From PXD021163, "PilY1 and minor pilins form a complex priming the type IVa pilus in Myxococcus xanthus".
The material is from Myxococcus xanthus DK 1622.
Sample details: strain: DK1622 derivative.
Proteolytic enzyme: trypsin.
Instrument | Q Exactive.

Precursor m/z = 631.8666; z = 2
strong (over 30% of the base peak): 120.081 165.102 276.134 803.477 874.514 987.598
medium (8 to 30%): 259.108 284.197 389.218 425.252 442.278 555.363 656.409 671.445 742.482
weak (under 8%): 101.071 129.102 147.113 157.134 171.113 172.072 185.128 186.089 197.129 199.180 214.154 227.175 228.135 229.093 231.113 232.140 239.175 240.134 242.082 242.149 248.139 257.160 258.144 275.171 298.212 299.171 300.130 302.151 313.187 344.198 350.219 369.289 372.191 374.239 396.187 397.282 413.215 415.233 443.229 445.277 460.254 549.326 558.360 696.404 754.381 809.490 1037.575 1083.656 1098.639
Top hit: FQLAFTLPLRG
Assignment confidence: confident
Calculated monoisotopic mass: 1261.7183 Da
Precursor mass error: +0.3 ppm
Bond coverage: 7 of 10
Protein: TssC1 N-terminal domain-containing protein (MXAN_0113, Q1DG27)
Protein positions: 550-560
Species: Myxococcus xanthus
Precursor neutral mass: 1261.719 Da
Residues the ladder does not order: F1-Q2, P8-L9, R10-G11
Labelled peaks: imm. Q (101.071); imm. F (120.081); internal LA-CO (157.134); internal LA (185.128); internal QL-CO (214.154); y2 (232.140); internal QL (242.149); a2 (248.139); b2-NH3 (259.108); b2 (276.134); internal QLA (313.187); b3-NH3 (372.191); b3 (389.218); y4-NH3 (425.252); y4 (442.278); b4-NH3 (443.229); b4 (460.254); y10-H2O^2 (549.326); y5 (555.363); y6 (656.409); y7 (803.477); y8 (874.514); y9 (987.598); y10-NH3 (1098.639)
Likely interfering peptide: IGLIGGGQIGGNLALLAVQK [z=3] - y1 (147.113); b2 (171.113); y2 (275.171); b3 (284.197); y3 (374.239); b4 (397.282); y4 (445.277); y5 (558.360); y6 (671.445); b8 (696.404); y7 (742.482); b9 (809.490); b12 (1037.575); y11 (1083.656)